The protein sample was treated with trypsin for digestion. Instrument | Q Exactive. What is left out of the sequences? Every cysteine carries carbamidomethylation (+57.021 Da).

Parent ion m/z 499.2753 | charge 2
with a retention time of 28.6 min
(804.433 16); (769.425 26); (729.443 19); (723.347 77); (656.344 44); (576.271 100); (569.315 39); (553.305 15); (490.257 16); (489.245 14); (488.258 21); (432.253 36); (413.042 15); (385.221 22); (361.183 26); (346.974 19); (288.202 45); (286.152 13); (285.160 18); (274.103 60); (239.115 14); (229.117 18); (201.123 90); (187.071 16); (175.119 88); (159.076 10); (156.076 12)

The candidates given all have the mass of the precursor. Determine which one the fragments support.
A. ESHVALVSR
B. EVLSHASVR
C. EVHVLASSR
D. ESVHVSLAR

Candidate B: EVLSHASVR.

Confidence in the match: 99%
Marked peaks: 159.076 (int(AS)); 175.119 (y1); 201.123 (a2); 229.117 (b2); 285.160 (y5^2); 385.221 (y7^2); 432.253 (y4); 569.315 (y5); 656.344 (y6); 769.425 (y7)